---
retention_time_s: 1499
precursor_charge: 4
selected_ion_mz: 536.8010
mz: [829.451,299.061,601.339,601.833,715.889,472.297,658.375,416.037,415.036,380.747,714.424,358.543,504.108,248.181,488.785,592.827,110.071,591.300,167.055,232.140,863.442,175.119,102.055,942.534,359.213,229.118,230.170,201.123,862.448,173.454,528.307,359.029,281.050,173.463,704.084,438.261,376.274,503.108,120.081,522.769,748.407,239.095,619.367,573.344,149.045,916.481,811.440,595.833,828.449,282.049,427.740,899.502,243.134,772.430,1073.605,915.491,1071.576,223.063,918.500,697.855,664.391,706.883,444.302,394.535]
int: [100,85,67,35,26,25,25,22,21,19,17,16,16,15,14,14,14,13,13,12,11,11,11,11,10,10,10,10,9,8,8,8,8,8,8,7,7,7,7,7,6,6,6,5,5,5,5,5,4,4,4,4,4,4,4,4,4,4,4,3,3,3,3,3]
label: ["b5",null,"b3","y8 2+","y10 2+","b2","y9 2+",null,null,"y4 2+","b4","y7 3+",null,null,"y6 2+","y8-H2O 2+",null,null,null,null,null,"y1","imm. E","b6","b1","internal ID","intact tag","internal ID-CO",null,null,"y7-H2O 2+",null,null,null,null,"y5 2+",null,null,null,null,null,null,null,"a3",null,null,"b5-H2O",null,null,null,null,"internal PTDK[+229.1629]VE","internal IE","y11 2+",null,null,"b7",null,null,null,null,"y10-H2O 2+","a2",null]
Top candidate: [+229.1629]-EIEIDIEPTDK[+229.1629]VER
Reliability: confident, 99%
PTMs: a TMT 6/10/11-plex tag on the N-terminus and a TMT 6/10/11-plex tag on K11; Share of listed intensity explained: 57%; Cleavages seen: 11 of 13; Source protein: Ubiquitin-like protein NEDD8 (NEDD8, Q15843); Organism: Homo sapiens; Precursor neutral mass: 2143.175 Da; Order taken from the database: K11-E13

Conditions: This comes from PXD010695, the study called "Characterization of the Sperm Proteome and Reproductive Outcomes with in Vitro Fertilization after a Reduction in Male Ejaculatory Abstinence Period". Sample species: Homo sapiens. Recorded for this sample: material: sperm from semen; clinical group: normal. Proteolysis was carried out with trypsin. MS2 spectra: HCD, acquired on Orbitrap Fusion.